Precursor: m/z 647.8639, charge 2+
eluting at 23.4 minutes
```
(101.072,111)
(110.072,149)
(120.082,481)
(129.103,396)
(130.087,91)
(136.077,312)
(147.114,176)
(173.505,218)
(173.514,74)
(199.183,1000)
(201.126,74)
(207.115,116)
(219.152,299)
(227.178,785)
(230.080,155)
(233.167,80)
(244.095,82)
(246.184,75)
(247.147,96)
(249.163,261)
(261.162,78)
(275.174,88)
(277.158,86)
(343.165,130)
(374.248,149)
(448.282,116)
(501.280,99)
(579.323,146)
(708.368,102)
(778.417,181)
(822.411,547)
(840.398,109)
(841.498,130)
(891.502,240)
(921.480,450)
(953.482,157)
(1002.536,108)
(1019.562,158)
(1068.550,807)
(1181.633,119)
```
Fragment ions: 147.11 -> y1 +K, 448.28 -> y4 +STL, 579.32 -> y5 +M, 708.37 -> y6 +E, 822.41 -> y7 +N, 921.48 -> y8 +V, 1068.55 -> y9 +F, 1181.63 -> y10 +L, 227.18 -> b2 +IL, 374.25 -> b3 +F, 129.10 -> y1-H2O, 130.09 -> y1-NH3, 199.18 -> a2, 219.15 -> int. FV-CO, 233.17 -> int. LF-CO, 244.10 -> int. NE, 247.15 -> int. FV, 261.16 -> int. LF, 343.17 -> int. VNE, 120.08 -> imm. F
Peptide: ILFVNEMSTLK [firm, 99%]
Error: +10.0 ppm
Matched intensity: 68%
Bond coverage: 8 of 10
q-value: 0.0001
Source protein: Glycine dehydrogenase (decarboxylating), mitochondrial (GCV2, P49095)
Residues: 870-880
Organism: Saccharomyces cerevisiae
Neutral mass: 1293.713 Da
Order taken from the database: S8-L10
Likely interfering peptide: LYQLNEFLGAK, charge 2, m/z 648.36; its peaks: 275.17 -> y3, 277.16 -> b2, 778.42 -> y7, 891.50 -> y8, 1019.56 -> y9

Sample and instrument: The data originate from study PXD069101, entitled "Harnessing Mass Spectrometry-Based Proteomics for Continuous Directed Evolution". The material is from Saccharomyces cerevisiae. Digest: trypsin. Fragmentation used: HCD.